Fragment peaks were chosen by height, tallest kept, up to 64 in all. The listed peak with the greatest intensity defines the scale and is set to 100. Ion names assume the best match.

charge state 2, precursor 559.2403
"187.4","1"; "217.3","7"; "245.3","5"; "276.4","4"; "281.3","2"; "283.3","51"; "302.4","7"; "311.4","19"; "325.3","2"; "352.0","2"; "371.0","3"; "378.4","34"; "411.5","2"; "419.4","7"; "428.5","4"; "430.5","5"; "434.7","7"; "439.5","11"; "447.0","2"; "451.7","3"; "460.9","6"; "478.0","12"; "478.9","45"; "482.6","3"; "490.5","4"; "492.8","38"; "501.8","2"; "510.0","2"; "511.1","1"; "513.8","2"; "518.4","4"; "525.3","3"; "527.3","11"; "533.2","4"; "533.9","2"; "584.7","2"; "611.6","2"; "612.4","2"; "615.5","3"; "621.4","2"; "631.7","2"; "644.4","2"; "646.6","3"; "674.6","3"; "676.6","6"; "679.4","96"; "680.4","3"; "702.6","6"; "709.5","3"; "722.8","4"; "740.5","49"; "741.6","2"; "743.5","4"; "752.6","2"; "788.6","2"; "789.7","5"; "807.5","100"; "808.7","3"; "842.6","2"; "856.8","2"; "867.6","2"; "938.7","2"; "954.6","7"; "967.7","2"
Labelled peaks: 281.3 = y2, 378.4 = y3, 525.3 = y4, 679.4 = y6, 807.5 = y7, 954.6 = y8, 478.0 = y8++, 311.4 = b2, 439.5 = b3, 740.5 = b6, 492.8 = b8++, 518.4 = b4-H2O, 283.3 = a2, 680.4 = y6 isotope, 741.6 = b6 isotope, 808.7 = y7 isotope
Top hit: YFKPGM[Oxidation]PFD (98%)
Elemental formula: C54H72N10O14S; Explained intensity: 68%; Bonds covered: 7 of 8; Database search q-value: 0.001; Protein's organism: Homo sapiens; Termini: one end was not made by the enzyme

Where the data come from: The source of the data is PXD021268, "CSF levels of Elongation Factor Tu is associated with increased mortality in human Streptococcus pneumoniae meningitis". The analysed material came from Homo sapiens. The enzyme used for digestion was trypsin. Mass spectrometer LTQ Orbitrap, fragmentation CID. Expect fragment mass errors of up to 0.5 m/z.